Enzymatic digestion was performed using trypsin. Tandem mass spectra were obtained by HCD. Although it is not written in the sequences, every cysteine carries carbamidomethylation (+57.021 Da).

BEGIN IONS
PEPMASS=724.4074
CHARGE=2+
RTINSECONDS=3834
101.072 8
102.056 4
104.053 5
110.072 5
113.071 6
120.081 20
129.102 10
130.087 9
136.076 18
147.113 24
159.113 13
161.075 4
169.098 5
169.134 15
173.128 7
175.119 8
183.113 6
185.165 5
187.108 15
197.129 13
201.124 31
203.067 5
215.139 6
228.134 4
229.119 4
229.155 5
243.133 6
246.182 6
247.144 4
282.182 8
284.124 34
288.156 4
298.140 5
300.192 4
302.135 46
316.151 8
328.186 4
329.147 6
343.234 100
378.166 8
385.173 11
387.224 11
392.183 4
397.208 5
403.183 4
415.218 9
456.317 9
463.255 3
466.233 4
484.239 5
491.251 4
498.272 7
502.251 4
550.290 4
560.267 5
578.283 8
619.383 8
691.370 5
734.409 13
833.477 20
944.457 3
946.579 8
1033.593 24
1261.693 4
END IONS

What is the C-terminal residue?
It is lysine (K).

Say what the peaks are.
y1+ +K 147.113
y2+ +V 246.182
y3+ +P 343.234
y4+ +I 456.317
y5+ +Y 619.383
y6+ +D 734.409
y7+ +V 833.477
y9+ +SL 1033.593
b2+ +VS 187.108
b3+ +D 302.135
b4+ +I 415.218
b5+ +S 502.251
y1-H2O+ 129.102
y1-NH3+ 130.087
y2-NH3+ 229.155
b2-H2O+ 169.098
b3-H2O+ 284.124
b4-H2O+ 397.208
b5-H2O+ 484.239
a2+ 159.113
a4+ 387.224
internal-PV-CO 169.134
internal-IS-CO 173.128
internal-IS-H2O 183.113
internal-PV 197.129
internal-IS 201.124
internal-SD 203.067
internal-DI 229.119
internal-SLV-H2O 282.182
internal-SDI-H2O 298.140
internal-SLV 300.192
internal-SDI 316.151
internal-LVD 328.186
internal-VDY 378.166
internal-DYI 392.183
internal-SDIS 403.183
internal-LVDY 491.251
Imm-Y 136.076

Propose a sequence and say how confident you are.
{"VSDISLVDYIPVK": "99%"}

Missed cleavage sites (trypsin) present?
No missed cleavages.